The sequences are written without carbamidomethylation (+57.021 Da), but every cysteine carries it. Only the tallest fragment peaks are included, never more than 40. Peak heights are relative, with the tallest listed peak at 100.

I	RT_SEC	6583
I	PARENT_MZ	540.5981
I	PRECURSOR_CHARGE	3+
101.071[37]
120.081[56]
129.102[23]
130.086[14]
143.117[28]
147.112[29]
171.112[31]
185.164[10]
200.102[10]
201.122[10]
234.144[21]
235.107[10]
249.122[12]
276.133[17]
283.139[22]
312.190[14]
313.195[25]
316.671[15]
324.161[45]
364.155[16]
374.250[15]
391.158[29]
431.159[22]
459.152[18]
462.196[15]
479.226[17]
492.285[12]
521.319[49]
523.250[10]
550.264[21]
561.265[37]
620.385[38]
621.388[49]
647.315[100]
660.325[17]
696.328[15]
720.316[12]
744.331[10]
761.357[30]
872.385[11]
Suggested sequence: VAFQDVAQNPANMSK
Certainty: 0.99
PTMs: none
Formula: C69H110N20O23S
Share of listed intensity explained: 62%
Bonds covered: 8 of 14
Measured neutral mass: 1618.772 Da
Residues whose order the peaks leave open: V1-A2, F3-D5, V6-Q8, N12-M13
Fragment annotation:
m/z 147.112: y1
m/z 234.144: y2
m/z 479.226: y4
m/z 550.264: y5
m/z 647.315: y6
m/z 324.161: y6^2
m/z 761.357: y7
m/z 171.112: b2
m/z 561.265: b5
m/z 129.102: y1-18
m/z 130.086: y1-17
m/z 462.196: y4-17
m/z 744.331: y7-17
m/z 872.385: y8-17
m/z 143.117: a2
m/z 200.102: internal-AQ
m/z 276.133: internal-FQ
m/z 283.139: internal-NPA
m/z 391.158: internal-FQD
m/z 101.071: Imm-Q
m/z 120.081: Imm-F

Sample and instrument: The material is from Homo sapiens. The sample: material: colorectal tissue, microdissected cells (FFPE); clinical group: normal mucosa. Peptides were fragmented with HCD.